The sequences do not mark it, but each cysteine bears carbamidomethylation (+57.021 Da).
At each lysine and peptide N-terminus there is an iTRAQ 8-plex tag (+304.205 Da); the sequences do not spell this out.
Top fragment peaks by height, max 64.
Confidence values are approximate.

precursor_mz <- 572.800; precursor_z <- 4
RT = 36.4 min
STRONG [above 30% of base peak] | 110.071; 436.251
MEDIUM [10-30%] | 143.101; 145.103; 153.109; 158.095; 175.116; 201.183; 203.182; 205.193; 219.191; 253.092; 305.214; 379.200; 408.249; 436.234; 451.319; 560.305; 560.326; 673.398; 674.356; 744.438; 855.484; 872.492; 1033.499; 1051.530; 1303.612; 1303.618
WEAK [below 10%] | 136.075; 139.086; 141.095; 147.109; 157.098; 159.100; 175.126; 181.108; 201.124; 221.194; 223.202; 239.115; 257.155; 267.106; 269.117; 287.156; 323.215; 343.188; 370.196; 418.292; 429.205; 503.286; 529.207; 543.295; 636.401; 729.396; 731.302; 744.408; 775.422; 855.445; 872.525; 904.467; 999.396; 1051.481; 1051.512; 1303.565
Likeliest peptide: MHTTFEHDIQALGTQVR (prob. 99%)
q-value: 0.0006
Organism: Felis catus
Fragment annotation:
| m/z | ion |
|---|---|
| 110.071 | immonium H |
| 158.095 | y1-NH3+ |
| 175.116 | y1+ |
| 239.115 | internal-HT |
| 253.092 | internal-HD |
| 257.155 | y2-NH3+ |
| 267.106 | internal-EH |
| 287.156 | b2++ |
| 305.214 | tag ion |
| 379.200 | b4-H2O++ |
| 408.249 | a1+ |
| 436.251 | b1+ |
| 503.286 | y4+ |
| 543.295 | y5-NH3+ |
| 560.305 | y5+ |
| 673.398 | y6+ |
| 674.356 | b3+ |
| 744.438 | y7+ |
| 775.422 | b4+ |
| 855.484 | y8-NH3+ |
| 872.492 | y8+ |
| 904.467 | b5-H2O+ |
| 1033.499 | b6-H2O+ |
| 1051.512 | b6+ |
| 1303.612 | b8+ |

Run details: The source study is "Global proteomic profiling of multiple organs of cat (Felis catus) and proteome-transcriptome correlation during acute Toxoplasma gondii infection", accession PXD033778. Organism: Felis catus. Conditions of this sample: time: 7 days post-infection. The sample was digested using trypsin. Tandem mass spectra were obtained on TripleTOF 5600.